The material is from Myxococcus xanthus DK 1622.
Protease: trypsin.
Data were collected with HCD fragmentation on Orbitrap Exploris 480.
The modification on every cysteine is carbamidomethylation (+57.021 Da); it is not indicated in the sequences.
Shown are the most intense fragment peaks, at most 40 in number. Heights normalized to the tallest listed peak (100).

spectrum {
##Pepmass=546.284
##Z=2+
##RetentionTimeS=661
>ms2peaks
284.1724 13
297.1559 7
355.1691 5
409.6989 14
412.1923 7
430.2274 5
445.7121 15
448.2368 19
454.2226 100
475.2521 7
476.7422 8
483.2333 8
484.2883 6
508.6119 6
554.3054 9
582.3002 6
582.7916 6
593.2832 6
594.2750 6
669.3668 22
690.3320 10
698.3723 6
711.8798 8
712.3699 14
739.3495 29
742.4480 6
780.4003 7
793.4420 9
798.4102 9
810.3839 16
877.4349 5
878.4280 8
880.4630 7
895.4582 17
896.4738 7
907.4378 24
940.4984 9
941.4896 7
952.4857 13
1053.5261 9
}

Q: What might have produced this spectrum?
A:
* ALPAGAQAGHQA, probability 99%

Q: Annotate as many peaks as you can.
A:
| m/z | ion |
|---|---|
| 454.2226 | y10(2+) |
| 739.3495 | y8 |
| 907.4378 | y10 |
| 810.3839 | y9 |
| 445.7121 | y10-NH3(2+) |
| 483.2333 | y5 |
| 412.1923 | y4 |
| 297.1559 | int. PAGA |
| 355.1691 | y3 |

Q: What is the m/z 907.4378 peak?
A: m/z 907.4378 is labelled y10, which refers to the last 10 residues (PAGAQAGHQA), charge 1+.

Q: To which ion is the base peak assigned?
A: m/z 454.2226 represents y10(2+), namely the last 10 residues (PAGAQAGHQA), charge 2+.

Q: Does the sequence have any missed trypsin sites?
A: None were missed.